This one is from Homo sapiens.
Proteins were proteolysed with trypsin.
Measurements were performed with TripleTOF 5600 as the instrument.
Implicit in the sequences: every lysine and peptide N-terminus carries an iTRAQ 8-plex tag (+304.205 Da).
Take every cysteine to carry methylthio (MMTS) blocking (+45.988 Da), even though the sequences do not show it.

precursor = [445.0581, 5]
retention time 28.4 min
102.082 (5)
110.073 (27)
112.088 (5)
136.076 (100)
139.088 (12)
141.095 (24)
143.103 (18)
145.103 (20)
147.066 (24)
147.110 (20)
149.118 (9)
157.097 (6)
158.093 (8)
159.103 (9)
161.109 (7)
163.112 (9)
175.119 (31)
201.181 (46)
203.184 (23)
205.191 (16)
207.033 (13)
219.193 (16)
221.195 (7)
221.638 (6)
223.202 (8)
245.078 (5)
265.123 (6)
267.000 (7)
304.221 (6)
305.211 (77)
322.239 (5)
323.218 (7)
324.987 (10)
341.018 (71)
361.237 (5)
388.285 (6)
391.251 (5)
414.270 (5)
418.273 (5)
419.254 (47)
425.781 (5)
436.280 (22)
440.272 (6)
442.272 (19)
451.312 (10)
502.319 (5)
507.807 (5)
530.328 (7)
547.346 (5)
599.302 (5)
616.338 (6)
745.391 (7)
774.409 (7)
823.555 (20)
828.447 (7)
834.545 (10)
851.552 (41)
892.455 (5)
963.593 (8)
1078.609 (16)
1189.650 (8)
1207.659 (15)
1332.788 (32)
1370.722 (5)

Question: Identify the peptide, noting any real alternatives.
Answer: NKYEDEINKR, 99%

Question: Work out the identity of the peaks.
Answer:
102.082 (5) [?]
110.073 (27) [?]
112.088 (5) [immonium R-NH3]
136.076 (100) [immonium Y]
139.088 (12) [?]
141.095 (24) [?]
143.103 (18) [?]
145.103 (20) [?]
147.066 (24) [?]
147.110 (20) [?]
149.118 (9) [?]
157.097 (6) [?]
158.093 (8) [y1-NH3+]
159.103 (9) [?]
161.109 (7) [?]
163.112 (9) [?]
175.119 (31) [y1+]
201.181 (46) [?]
203.184 (23) [?]
205.191 (16) [?]
207.033 (13) [?]
219.193 (16) [?]
221.195 (7) [?]
221.638 (6) [?]
223.202 (8) [?]
245.078 (5) [?]
265.123 (6) [?]
267.000 (7) [?]
304.221 (6) [?]
305.211 (77) [whole tag]
322.239 (5) [?]
323.218 (7) [?]
324.987 (10) [?]
341.018 (71) [?]
361.237 (5) [y3++]
388.285 (6) [?]
391.251 (5) [?]
414.270 (5) [?]
418.273 (5) [?]
419.254 (47) [b1+]
425.781 (5) [?]
436.280 (22) [?]
440.272 (6) [?]
442.272 (19) [?]
451.312 (10) [?]
502.319 (5) [?]
507.807 (5) [b3++]
530.328 (7) [?]
547.346 (5) [?]
599.302 (5) [?]
616.338 (6) [?]
745.391 (7) [?]
774.409 (7) [?]
823.555 (20) [a2+]
828.447 (7) [?]
834.545 (10) [y4+]
851.552 (41) [b2+]
892.455 (5) [?]
963.593 (8) [y5+]
1078.609 (16) [y6+]
1189.650 (8) [y7-H2O+]
1207.659 (15) [y7+]
1332.788 (32) [?]
1370.722 (5) [y8+]